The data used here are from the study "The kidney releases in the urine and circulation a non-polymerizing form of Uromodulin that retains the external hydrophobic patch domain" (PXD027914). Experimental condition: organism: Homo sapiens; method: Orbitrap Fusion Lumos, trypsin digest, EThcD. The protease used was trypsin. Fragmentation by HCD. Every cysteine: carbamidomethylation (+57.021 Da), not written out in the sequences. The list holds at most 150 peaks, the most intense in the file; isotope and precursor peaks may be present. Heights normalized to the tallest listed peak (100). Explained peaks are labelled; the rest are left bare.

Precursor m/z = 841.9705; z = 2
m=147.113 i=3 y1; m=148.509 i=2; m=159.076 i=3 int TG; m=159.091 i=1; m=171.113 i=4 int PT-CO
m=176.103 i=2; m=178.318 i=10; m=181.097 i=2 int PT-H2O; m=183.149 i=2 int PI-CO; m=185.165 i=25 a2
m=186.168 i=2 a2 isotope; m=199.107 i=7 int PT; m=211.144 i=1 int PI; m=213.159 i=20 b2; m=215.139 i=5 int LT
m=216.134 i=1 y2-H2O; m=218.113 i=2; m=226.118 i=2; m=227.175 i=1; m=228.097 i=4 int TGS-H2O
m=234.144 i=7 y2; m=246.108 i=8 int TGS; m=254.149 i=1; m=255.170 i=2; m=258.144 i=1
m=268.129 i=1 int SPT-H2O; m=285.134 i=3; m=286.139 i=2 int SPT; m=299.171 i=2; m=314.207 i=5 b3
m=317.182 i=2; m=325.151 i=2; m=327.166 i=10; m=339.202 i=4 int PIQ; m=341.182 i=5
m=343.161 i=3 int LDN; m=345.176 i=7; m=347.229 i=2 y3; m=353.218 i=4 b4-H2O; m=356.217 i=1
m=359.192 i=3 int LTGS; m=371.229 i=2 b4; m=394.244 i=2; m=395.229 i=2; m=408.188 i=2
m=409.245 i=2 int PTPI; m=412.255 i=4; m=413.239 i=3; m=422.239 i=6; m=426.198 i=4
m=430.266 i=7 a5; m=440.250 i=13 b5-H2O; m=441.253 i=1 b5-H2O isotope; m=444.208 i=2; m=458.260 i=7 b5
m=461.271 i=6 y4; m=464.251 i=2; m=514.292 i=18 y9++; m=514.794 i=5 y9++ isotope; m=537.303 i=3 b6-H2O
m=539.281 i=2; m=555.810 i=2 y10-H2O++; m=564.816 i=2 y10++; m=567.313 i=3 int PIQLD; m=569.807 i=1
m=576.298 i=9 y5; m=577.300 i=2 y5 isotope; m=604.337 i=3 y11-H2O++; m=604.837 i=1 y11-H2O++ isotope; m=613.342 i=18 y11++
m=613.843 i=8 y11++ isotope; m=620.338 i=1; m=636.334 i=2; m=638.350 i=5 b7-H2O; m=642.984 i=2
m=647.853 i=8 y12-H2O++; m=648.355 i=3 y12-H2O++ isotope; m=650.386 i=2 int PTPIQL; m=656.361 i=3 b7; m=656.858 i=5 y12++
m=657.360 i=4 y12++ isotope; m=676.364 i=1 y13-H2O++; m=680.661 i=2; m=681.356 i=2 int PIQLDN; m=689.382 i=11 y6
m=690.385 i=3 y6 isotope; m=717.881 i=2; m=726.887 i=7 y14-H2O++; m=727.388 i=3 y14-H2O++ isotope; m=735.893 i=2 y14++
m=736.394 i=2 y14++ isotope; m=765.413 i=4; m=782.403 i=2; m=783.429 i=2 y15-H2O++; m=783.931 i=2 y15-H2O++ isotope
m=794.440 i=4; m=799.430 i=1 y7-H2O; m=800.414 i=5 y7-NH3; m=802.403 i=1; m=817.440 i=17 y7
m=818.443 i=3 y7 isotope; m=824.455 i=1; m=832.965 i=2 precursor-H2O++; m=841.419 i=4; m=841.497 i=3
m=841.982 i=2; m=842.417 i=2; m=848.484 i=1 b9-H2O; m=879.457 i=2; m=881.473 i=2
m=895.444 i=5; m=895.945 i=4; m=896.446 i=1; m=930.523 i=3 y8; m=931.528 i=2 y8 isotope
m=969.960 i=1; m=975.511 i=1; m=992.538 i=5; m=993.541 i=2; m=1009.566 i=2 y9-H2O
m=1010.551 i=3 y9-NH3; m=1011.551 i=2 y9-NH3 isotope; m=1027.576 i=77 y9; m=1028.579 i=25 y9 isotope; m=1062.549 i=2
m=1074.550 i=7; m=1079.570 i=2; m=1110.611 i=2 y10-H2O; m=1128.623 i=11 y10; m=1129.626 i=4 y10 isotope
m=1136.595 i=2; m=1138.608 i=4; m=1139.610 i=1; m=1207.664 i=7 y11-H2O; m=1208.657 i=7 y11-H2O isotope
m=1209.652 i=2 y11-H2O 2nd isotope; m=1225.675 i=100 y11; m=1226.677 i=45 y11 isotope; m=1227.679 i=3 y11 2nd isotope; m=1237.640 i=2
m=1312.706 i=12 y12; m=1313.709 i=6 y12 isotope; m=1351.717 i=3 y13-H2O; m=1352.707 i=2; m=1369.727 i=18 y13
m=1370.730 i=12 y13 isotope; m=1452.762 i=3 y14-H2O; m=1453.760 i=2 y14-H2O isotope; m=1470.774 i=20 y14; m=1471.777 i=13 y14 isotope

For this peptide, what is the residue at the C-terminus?
Lysine (K).

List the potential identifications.
* VLTGSPTPIQLDNLSK - 99%

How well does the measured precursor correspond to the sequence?
That is an error of +0.8 ppm, since the calculated m/z is 841.9698.

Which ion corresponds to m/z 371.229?
The signal at m/z 371.229 is annotated b4: the first 4 residues (VLTG), charge 1+.